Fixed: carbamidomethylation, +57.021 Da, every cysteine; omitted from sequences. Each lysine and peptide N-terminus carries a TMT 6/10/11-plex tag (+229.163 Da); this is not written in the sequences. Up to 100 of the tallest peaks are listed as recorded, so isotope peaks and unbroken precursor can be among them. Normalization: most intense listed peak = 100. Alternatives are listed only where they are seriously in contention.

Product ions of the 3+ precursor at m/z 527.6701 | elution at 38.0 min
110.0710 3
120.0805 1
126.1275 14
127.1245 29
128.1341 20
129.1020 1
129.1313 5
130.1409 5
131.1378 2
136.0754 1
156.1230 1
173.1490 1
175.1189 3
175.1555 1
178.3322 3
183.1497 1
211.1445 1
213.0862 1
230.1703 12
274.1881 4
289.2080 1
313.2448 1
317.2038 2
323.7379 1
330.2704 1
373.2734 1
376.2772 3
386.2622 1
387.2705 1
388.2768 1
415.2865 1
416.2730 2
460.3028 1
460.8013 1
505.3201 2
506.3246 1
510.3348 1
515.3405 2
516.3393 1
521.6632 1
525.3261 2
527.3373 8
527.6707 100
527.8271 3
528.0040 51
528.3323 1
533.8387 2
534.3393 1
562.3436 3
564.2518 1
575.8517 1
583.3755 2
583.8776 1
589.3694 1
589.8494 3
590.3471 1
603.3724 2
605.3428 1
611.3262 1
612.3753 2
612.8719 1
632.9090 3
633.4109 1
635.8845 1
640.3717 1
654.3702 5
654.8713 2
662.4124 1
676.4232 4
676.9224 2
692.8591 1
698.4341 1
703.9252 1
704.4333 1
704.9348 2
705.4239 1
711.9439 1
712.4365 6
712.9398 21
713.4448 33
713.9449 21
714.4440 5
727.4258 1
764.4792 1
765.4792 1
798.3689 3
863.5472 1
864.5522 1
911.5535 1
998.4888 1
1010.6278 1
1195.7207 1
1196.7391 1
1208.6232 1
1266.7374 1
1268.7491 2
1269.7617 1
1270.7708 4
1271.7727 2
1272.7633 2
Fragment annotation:
mz,ion
376.2772,y1+
505.3201,y2+
562.3436,y3+
460.3028,y4++
533.8387,y5++
583.3755,y6++
632.9090,y7++
317.2038,b1+
416.2730,b2+
515.3405,b3+
662.4124,b4+
510.3348,b5++
603.3724,b7++
525.3261,y5-NH3++
289.2080,a1+
521.6632,precursor-H2O+++
527.6707,precursor+++
120.0805,immonium F
230.1703,tag ion
126.1275,reporter
127.1245,reporter
128.1341,reporter
129.1313,reporter
130.1409,reporter
131.1378,reporter
460.8013,y4++ iso1
506.3246,y2+ iso1
516.3393,b3+ iso1
528.0040,precursor+++ iso1
534.3393,y5++ iso1
583.8776,y6++ iso1
633.4109,y7++ iso1
Possible peptides:
  SVVFKGEK: 99%
Modifications: only the fixed ones | Chemical formula: C65[13C]12H128N13[15N]3O18 | Theoretical neutral mass: 1579.9906 Da | Mass error: -1.4 ppm | Share of listed intensity explained: 60% | Bond coverage: 7 of 7 | Protein match: Nephronectin (NPNT, Q6UXI9) | Position in protein: 534-541 | Taxon: Homo sapiens | Measured neutral mass: 1579.988 Da

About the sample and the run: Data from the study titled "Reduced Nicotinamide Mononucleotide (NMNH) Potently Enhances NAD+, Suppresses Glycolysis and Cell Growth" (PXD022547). Species of origin: Homo sapiens. Conditions of this sample: material: cultured cells. Proteins were proteolysed with trypsin. Note that the data were acquired on Orbitrap Fusion Lumos with HCD fragmentation.